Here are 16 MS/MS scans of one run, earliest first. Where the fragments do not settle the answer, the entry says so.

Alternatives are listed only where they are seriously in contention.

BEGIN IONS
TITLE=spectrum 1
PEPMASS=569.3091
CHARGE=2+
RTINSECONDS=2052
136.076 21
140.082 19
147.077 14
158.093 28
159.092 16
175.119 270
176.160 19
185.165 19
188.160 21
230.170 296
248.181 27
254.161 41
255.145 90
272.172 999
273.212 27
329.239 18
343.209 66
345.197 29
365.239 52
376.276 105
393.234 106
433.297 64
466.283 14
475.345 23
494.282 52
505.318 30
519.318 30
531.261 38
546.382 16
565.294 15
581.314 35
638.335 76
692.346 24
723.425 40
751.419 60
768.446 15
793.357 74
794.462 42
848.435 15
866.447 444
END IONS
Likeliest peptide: [+229.1629]-YTSGLDPR
Confidence: fairly confident
Precursor error: +0.7 ppm
Fragment ions: 136.08 Imm-Y; 158.09 y1-NH3; 175.12 y1; 230.17 intact tag; 254.16 y2-H2O; 255.15 y2-NH3; 272.17 y2; 365.24 a1; 393.23 b1; 466.28 a2; 494.28 b2; 581.31 b3; 638.34 b4; 723.43 a5; 751.42 b5; 848.44 b6-H2O; 866.45 b6

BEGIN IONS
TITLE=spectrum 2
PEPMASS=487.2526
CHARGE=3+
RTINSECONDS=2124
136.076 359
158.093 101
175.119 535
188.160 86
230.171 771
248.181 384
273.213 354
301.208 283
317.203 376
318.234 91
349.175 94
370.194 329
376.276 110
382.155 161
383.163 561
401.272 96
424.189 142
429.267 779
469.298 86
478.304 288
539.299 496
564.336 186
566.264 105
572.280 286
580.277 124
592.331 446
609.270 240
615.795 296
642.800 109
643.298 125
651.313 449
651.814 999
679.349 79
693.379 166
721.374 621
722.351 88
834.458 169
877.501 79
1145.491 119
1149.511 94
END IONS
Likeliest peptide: none found

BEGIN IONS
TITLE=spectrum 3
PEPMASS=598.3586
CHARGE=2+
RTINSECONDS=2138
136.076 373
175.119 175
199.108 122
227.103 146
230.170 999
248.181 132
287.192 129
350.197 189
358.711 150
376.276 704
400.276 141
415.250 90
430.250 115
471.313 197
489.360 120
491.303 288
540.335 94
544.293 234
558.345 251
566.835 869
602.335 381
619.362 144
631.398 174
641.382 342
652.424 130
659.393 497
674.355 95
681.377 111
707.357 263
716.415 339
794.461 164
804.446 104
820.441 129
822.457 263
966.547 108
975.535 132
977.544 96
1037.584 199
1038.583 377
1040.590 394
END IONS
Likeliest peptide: [+229.1629]-GGAEYLK[+229.1629]
Confidence: leaning
Fragment ions: 136.08 Imm-Y; 230.17 intact tag; 287.19 b1; 376.28 y1; 415.25 b3; 489.36 y2; 544.29 b4; 652.42 y3; 707.36 b5; 820.44 b6

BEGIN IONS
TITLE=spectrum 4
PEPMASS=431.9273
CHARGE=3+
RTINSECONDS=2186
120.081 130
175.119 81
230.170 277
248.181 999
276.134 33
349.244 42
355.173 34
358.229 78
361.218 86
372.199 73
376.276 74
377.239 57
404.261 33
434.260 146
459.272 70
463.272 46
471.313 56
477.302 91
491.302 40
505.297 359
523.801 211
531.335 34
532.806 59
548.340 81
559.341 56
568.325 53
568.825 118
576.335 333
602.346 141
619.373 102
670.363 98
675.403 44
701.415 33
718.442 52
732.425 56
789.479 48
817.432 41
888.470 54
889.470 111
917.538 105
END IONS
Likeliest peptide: [+229.1629]-FQARDAK[+229.1629]
Confidence: doubtful
Not ruled out: [+229.1629]-FQRADAK[+229.1629] - doubtful
The order of two neighbouring residues is in doubt.
Fragment ions under the best match: 120.08 Imm-F; 230.17 intact tag; 349.24 a1; 376.28 y1; 377.24 b1; 459.27 y6^2; 477.30 a2; 505.30 b2; 548.34 a3; 576.34 b3; 701.42 y4-NH3; 718.44 y4; 789.48 y5; 917.54 y6

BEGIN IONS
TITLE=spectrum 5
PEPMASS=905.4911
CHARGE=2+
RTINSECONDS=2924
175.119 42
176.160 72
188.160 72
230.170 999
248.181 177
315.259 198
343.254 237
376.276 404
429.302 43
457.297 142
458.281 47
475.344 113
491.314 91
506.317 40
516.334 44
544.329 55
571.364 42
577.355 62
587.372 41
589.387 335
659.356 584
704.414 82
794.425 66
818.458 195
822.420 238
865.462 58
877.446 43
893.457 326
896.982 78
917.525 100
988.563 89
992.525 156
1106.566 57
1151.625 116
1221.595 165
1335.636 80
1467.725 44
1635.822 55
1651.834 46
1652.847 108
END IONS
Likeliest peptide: [+229.1629]-LSGGSGSGSSGSLNGK[+229.1629]
Confidence: doubtful
Not ruled out: [+229.1629]-LTLM[+15.9949]NDMVSPSK[+229.1629] - doubtful
Different peptides fit this precursor.
Fragment ions under the best match: 230.17 intact tag; 315.26 a1; 343.25 b1; 376.28 y1; 516.33 a4; 544.33 b4; 896.98 precursor-NH3^2; 1467.73 y15

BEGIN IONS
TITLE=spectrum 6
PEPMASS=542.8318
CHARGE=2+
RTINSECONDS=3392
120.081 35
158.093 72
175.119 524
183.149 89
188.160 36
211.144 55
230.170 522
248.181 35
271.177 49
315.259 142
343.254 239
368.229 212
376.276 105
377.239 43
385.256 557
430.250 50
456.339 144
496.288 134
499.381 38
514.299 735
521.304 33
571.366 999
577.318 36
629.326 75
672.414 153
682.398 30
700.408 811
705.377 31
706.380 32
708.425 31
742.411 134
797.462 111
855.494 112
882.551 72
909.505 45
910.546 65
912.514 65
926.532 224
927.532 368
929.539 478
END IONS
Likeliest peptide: [+229.1629]-LLDEPIR
Confidence: leaning
Fragment ions: 158.09 y1-NH3; 175.12 y1; 183.15 internal PI-CO; 211.14 internal PI; 230.17 intact tag; 271.18 y2-NH3; 315.26 a1; 343.25 b1; 368.23 y3-NH3; 385.26 y3; 456.34 b2; 496.29 y4-H2O; 514.30 y4; 571.37 b3; 629.33 y5; 672.41 a4; 682.40 b4-H2O; 700.41 b4; 742.41 y6; 797.46 b5; 882.55 a6; 910.55 b6

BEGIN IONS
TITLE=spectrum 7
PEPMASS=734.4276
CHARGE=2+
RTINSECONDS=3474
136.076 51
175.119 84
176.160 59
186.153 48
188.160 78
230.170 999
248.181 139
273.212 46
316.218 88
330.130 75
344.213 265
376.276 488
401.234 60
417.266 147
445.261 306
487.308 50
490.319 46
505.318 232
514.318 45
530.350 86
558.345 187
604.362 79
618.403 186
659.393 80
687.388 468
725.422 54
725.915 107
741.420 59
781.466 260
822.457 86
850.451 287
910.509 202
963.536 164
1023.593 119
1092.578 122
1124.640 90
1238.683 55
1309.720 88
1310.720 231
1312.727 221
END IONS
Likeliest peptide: [+229.1629]-TNLLYEEK[+229.1629]
Confidence: doubtful
Not ruled out: [+229.1629]-NTLLYEEK[+229.1629] - doubtful
The order of two neighbouring residues is in doubt.
Fragment ions under the best match: 136.08 Imm-Y; 230.17 intact tag; 376.28 y1; 417.27 a2; 445.26 b2; 487.31 y2-H2O; 505.32 y2; 530.35 a3; 558.35 b3; 725.42 precursor-H2O^2; 725.92 precursor-NH3^2; 910.51 y5; 963.54 b6; 1023.59 y6; 1092.58 b7

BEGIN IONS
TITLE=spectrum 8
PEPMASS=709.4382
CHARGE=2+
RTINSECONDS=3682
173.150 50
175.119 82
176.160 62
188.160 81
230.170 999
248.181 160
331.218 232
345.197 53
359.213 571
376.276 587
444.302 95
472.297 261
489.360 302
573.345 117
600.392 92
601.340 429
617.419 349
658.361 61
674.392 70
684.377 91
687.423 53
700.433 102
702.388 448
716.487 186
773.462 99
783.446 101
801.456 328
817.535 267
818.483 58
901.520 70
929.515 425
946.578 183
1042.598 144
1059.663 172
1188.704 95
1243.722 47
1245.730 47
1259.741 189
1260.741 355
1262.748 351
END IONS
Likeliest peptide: [+229.1629]-ELETVQLK[+229.1629]
Confidence: confident
Precursor error: +1.7 ppm
Fragment ions: 230.17 intact tag; 331.22 a1; 359.21 b1; 376.28 y1; 444.30 a2; 472.30 b2; 489.36 y2; 573.35 a3; 600.39 y3-NH3; 601.34 b3; 617.42 y3; 674.39 a4; 684.38 b4-H2O; 700.43 precursor-H2O^2; 702.39 b4; 716.49 y4; 773.46 a5; 783.45 b5-H2O; 801.46 b5; 817.54 y5; 901.52 a6; 929.52 b6; 946.58 y6; 1042.60 b7; 1059.66 y7

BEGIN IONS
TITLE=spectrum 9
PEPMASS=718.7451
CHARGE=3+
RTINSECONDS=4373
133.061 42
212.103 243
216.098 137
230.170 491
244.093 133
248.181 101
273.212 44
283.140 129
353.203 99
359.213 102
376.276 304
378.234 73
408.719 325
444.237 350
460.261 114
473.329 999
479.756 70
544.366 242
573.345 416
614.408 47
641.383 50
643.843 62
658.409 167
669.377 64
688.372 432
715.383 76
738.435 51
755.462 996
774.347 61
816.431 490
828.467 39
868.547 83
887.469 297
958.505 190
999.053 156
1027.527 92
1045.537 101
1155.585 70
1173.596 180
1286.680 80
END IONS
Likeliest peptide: [+229.1629]-ETLNQAASQLLPNAPK[+229.1629] picked at isotope +1
Confidence: fairly confident
Fragment ions: 212.10 internal PN; 216.10 internal SQ; 230.17 intact tag; 283.14 internal PNA; 359.21 b1; 376.28 y1; 378.23 y5^2; 460.26 b2; 473.33 y2; 544.37 y3; 573.35 b3; 641.38 y4-NH3; 658.41 y4; 669.38 b4-H2O; 738.44 y5-NH3; 755.46 y5; 868.55 y6; 1027.53 b8-NH3; 1155.59 b9-NH3

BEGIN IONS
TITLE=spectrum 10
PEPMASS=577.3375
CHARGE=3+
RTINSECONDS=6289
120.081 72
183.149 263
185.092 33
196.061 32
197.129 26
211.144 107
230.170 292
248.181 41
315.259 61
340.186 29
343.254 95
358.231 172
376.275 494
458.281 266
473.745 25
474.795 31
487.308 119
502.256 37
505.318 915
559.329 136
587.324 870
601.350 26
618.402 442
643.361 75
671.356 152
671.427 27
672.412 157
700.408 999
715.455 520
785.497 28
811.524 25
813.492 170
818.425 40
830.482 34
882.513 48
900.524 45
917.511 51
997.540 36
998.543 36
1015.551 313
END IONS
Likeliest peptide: [+229.1629]-IIDEVESPLEK[+229.1629]
Confidence: fairly confident
Precursor error: -0.5 ppm
Fragment ions: 183.15 internal PL-CO; 185.09 internal SP; 211.14 internal PL; 230.17 intact tag; 315.26 a1; 340.19 internal PLE; 343.25 b1; 358.23 y4^2; 376.28 y1; 487.31 y2-H2O; 505.32 y2; 618.40 y3; 672.41 a4; 700.41 b4; 715.46 y4; 997.54 b7-H2O; 998.54 b7-H2O isotope; 1015.55 b7

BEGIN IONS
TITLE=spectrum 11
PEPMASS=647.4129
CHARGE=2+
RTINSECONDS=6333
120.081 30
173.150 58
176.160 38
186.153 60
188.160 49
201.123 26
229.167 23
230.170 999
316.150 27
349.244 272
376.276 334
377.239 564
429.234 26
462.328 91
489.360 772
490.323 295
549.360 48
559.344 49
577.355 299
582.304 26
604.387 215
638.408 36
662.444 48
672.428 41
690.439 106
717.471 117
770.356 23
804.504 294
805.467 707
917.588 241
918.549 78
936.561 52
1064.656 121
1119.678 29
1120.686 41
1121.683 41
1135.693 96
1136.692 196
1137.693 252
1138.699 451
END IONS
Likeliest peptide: [+229.1629]-FLSLDLK[+229.1629]
Confidence: leaning
Fragment ions: 120.08 Imm-F; 201.12 internal LS; 230.17 intact tag; 316.15 internal SLD; 349.24 a1; 376.28 y1; 377.24 b1; 429.23 internal LSLD; 462.33 a2; 489.36 y2; 490.32 b2; 549.36 a3; 559.34 b3-H2O; 577.36 b3; 604.39 y3; 638.41 precursor-H2O^2; 662.44 a4; 672.43 b4-H2O; 690.44 b4; 717.47 y4; 804.50 y5; 805.47 b5; 917.59 y6; 918.55 b6

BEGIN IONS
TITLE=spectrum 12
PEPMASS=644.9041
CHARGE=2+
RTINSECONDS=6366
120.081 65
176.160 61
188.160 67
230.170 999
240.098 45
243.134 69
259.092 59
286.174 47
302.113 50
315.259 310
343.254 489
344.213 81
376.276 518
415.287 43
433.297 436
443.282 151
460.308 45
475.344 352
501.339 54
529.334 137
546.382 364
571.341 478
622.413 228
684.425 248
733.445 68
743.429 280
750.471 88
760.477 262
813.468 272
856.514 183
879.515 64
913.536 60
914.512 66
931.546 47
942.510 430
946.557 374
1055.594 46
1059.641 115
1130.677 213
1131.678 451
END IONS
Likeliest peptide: [+229.1629]-LWDVLGK[+229.1629]
Confidence: leaning
Fragment ions: 230.17 intact tag; 302.11 internal WD; 315.26 a1; 343.25 b1; 376.28 y1; 415.29 y2-H2O; 433.30 y2; 501.34 a2; 529.33 b2; 546.38 y3; 743.43 b4; 760.48 y5; 856.51 b5; 913.54 b6; 946.56 y6

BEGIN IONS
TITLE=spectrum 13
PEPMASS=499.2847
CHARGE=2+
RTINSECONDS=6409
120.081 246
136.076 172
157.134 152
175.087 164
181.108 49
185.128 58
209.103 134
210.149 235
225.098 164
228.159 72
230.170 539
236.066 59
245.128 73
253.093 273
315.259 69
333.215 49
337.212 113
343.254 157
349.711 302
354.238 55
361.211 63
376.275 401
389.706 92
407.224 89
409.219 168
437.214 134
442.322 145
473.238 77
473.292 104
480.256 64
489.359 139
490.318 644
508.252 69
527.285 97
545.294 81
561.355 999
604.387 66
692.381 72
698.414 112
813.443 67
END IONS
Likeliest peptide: unknown

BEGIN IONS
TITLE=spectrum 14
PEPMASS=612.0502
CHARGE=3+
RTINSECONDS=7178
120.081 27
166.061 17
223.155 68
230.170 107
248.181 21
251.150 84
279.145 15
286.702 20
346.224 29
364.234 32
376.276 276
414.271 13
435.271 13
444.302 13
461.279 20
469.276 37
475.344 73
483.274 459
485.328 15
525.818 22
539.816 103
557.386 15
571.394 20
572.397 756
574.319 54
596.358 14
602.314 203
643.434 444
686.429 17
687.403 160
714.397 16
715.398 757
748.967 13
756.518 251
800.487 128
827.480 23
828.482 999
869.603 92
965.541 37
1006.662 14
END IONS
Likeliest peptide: [+42.0106]-LALLLIAGQGQAAPVK[+229.1629]
Confidence: tentative
Fragment ions: 230.17 intact tag; 286.70 y3^2; 376.28 y1; 475.34 y2; 572.40 y3; 643.43 y4

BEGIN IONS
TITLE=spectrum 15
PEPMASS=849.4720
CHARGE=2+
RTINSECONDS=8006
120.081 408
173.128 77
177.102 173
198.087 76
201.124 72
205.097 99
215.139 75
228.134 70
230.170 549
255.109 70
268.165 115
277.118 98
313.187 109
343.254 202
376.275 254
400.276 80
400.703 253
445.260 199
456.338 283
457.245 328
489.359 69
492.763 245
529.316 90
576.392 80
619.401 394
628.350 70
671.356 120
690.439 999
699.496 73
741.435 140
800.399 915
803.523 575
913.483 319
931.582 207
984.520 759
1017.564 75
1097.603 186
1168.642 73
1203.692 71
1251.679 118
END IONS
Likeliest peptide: [+229.1629]-LLYAIQSGAGFELS
Confidence: leaning
Fragment ions: 120.08 Imm-F; 201.12 y2-H2O; 230.17 intact tag; 313.19 internal AIQ; 343.25 b1; 456.34 b2; 619.40 b3; 690.44 b4; 803.52 b5; 931.58 b6; 1203.69 b10

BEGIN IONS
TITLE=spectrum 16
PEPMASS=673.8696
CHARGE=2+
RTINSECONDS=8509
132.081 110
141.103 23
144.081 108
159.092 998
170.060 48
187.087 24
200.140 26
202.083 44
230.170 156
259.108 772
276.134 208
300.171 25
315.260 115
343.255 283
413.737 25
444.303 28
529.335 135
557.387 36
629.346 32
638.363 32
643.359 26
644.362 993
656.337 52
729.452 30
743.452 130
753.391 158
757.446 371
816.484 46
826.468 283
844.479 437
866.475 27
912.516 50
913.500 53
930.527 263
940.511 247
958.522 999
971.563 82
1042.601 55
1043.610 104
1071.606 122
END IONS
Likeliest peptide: [+229.1629]-IWDLSNIWA
Confidence: fairly confident
Precursor error: +1.0 ppm
Fragment ions: 159.09 Imm-W; 202.08 internal SN; 230.17 intact tag; 276.13 y2; 300.17 internal IW; 315.26 a1; 343.26 b1; 529.34 b2; 644.36 b3; 729.45 a4; 757.45 b4; 816.48 a5; 826.47 b5-H2O; 844.48 b5; 930.53 a6; 940.51 b6-H2O; 958.52 b6; 1043.61 a7; 1071.61 b7

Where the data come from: Biological source: Drosophila melanogaster. The proteins underwent trypsin digestion. Fragmentation: HCD; instrument: Orbitrap Fusion.